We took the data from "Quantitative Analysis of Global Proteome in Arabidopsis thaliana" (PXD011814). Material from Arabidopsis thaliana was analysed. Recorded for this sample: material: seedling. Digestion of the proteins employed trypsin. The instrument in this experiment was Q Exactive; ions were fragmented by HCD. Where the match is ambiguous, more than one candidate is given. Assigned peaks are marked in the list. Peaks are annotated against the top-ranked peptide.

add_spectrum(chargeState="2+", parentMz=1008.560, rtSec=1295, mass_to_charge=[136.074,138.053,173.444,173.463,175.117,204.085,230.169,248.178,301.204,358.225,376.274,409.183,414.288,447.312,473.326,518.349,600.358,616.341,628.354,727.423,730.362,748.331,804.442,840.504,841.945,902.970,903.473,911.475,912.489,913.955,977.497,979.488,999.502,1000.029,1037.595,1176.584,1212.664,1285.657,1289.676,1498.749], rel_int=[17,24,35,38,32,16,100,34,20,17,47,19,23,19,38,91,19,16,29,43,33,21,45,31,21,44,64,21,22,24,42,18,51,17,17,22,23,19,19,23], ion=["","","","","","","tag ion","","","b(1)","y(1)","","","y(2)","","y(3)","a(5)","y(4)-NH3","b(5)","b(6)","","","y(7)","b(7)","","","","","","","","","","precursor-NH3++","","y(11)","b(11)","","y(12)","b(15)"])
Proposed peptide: [+229.1629]-QGGGVVITGVDGGGN[+0.9840]AAK[+229.1629]
Probability correct: 90%
Modifications: a TMT 6/10/11-plex tag on the N-terminus, deamidation on N15 and a TMT 6/10/11-plex tag on K18; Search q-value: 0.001; Order not fixed by the main ion series: G2-V5, T8-D11, G12-N15